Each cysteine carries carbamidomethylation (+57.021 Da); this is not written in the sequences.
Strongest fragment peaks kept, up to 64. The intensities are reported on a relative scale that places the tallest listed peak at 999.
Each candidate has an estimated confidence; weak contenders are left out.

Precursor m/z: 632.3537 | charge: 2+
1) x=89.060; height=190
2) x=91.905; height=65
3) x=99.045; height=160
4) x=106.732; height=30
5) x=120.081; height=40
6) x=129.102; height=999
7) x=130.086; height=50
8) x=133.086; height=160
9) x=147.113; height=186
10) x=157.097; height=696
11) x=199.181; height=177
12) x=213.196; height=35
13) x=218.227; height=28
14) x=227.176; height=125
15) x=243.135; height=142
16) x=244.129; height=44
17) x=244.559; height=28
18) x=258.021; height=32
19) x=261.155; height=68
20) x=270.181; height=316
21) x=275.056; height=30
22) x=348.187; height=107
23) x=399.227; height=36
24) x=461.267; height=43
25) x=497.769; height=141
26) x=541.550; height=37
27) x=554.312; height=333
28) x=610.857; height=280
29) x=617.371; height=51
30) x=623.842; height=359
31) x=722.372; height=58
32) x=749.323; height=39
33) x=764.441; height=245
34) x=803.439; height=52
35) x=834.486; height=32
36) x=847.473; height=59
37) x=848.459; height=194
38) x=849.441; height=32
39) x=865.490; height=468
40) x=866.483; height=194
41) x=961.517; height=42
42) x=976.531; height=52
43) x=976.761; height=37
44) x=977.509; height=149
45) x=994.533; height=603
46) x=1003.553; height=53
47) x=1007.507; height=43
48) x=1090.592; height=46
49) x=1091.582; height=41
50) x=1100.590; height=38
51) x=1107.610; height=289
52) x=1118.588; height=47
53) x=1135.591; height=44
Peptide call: (+43.01)-ILETFRLSNK - fairly high
Elemental formula: C56H94N16O17
Organism: Homo sapiens
Observed mass: 1262.693 Da
Residues whose order the peaks leave open: none
Ion assignments: a(1) at 129.102, b(1) at 157.097, y(8) at 994.533, y(7) at 865.490, p-NH3²⁺ at 623.842, y(9)²⁺ at 554.312, b(2) at 270.181, y(9) at 1107.610, y(6) at 764.441, y(7)-NH3 at 848.459, y(1) at 147.113, y(8)-NH3 at 977.509, internal-LE at 243.135, y(8)²⁺ at 497.769, y(3) at 348.187, y(2) at 261.155, y(7)-H2O at 847.473, b(8) at 1003.553, y(8)-H2O at 976.531, b(6) at 803.439, y(5) at 617.371, y(1)-NH3 at 130.086, y(9)-NH3 at 1090.592, y(2)-NH3 at 244.129, y(4) at 461.267, Imm-F at 120.081, b(3) at 399.227

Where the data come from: The origin of the sample is Homo sapiens. Sample details: strain: U2OS; extract: His10-SUMO-2 conjugate purification (denaturing). The proteins had been digested by trypsin. Peptides were fragmented with HCD.